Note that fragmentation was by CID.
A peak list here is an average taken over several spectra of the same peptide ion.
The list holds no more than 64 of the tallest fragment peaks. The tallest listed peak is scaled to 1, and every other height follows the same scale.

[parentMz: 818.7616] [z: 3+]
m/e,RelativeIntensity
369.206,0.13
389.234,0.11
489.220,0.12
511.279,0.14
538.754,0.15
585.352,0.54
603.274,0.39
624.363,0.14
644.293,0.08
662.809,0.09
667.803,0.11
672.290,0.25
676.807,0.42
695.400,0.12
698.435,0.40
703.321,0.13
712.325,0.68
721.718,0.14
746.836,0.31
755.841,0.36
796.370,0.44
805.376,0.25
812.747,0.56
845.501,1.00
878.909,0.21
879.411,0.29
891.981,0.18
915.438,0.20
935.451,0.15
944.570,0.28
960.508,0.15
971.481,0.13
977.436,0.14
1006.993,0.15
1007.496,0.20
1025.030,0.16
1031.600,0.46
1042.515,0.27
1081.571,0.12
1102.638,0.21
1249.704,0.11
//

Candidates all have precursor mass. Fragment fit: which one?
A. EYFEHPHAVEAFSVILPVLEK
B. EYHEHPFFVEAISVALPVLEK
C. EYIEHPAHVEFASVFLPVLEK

Select C (EYIEHPAHVEFASVFLPVLEK).

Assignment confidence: 99%
Ion assignments: y3 = 389.234; b8^2 = 489.220; b9^2 = 538.754; y5 = 585.352; b10^2 = 603.274; a5 = 644.293; b11-H2O^2 = 667.803; b5 = 672.290; b11^2 = 676.807; y6 = 698.435; b12-H2O^2 = 703.321; b12^2 = 712.325; b13-H2O^2 = 746.836; b13^2 = 755.841; b14-H2O^2 = 796.370; b14^2 = 805.376; precursor-H2O^3 = 812.747; y7 = 845.501; b15^2 = 878.909; b15^2 M+1 = 879.411; y16^2 = 891.981; b16^2 = 935.451; y8 = 944.570; y17^2 = 960.508; b8 = 977.436; y18^2 = 1025.030; y9 = 1031.600; y19^2 = 1081.571; y10 = 1102.638; y11 = 1249.704